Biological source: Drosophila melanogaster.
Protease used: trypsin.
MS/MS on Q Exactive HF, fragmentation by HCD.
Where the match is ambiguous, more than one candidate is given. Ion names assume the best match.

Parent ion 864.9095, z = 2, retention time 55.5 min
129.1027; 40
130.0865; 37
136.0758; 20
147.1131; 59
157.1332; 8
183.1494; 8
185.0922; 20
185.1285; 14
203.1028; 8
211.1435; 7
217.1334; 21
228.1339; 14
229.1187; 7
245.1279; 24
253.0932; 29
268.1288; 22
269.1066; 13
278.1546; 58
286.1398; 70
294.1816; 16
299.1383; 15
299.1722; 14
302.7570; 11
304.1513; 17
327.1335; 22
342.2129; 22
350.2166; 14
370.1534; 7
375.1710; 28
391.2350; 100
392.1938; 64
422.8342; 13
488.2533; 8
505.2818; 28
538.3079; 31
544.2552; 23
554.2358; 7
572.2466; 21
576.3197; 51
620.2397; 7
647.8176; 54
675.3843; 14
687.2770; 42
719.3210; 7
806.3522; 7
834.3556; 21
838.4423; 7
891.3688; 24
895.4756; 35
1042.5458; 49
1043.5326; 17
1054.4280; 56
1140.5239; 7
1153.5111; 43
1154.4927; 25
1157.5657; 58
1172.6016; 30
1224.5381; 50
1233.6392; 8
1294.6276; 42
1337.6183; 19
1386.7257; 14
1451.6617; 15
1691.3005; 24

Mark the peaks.
129.1027 is y1-H2O; 130.0865 is y1-NH3; 136.0758 is imm. Y; 147.1131 is y1; 157.1332 is internal-AL-CO; 185.0922 is b2-H2O; 185.1285 is internal-AL; 203.1028 is b2; 228.1339 is internal-LN; 253.0932 is internal-HD; 269.1066 is internal-MH; 278.1546 is y2; 286.1398 is b3-H2O; 299.1722 is internal-ALN; 304.1513 is b3; 370.1534 is internal-TMH; 375.1710 is y3-NH3; 392.1938 is y3; 488.2533 is y4-NH3; 505.2818 is y4; 544.2552 is a5; 554.2358 is b5-H2O; 572.2466 is b5; 576.3197 is y5; 647.8176 is y11^2; 675.3843 is y6; 687.2770 is b6; 806.3522 is a7; 834.3556 is b7; 838.4423 is y7; 891.3688 is b8; 895.4756 is y8; 1042.5458 is y9; 1054.4280 is b9; 1140.5239 is y10-NH3; 1153.5111 is b10; 1157.5657 is y10; 1224.5381 is b11; 1294.6276 is y11; 1337.6183 is b12; 1451.6617 is b13

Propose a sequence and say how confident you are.
#1 TTTMHDFGYVALNMK, probability 0.99

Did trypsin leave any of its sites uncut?
None present.